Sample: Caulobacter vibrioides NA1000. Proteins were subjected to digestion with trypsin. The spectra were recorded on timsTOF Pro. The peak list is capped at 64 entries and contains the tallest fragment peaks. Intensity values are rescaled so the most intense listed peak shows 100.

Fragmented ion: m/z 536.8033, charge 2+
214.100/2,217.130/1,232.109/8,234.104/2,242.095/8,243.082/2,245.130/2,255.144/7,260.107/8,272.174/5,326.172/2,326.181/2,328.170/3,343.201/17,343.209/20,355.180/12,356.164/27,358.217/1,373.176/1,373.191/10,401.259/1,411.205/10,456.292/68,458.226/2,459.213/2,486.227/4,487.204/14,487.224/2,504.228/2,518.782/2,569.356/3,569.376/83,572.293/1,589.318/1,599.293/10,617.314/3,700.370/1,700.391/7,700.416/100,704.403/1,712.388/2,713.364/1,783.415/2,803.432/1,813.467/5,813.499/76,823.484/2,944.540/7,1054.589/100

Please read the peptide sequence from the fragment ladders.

Precursor: m/z 536.8033; charge: 2+; neutral mass: 1071.592 Da.

Here is the y series, read from the C-terminus and starting from water plus a proton (19.018):
y2 272.174: +253.156 = maybe P + R; order not shown
y3 343.209: +71.035 = A
y4 456.292: +113.083 = L/I
y5 569.376: +113.084 = L/I
y6 700.416: +131.040 = M
y7 813.499: +113.083 = L/I
y8 944.540: +131.041 = M
MH+ minus the last y ion: 128.06 = Q

b series read N-terminus first; origin at a proton (1.007):
b2 260.107: +259.100 = maybe C(+57.02) + V, or M + Q; order not shown
b3 373.191: +113.084 = L/I
b4 504.228: +131.037 = M
b5 617.314: +113.086 = L/I

Sequence with mass gaps: QMLMLLA[gap 253.156]. Mass does not tell L from I, so L stands for either.

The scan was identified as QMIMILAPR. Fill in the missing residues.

PR accounts for the 253.156 gap (calc. 253.154).
Its calculated mass is 1071.593 Da, and the precursor gives 1071.592.

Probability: 0.99
Fragment ions:
232.109 a2
242.095 b2-H2O
243.082 b2-NH3
245.130 int(MI)
255.144 y2-NH3
260.107 b2
272.174 y2
326.181 y3-NH3
343.209 y3
355.180 b3-H2O
356.164 b3-NH3
358.217 int(IMI)
373.191 b3
456.292 y4
487.204 b4-NH3
504.228 b4
569.376 y5
589.318 a5
617.314 b5
700.416 y6
712.388 b6-H2O
813.499 y7
944.540 y8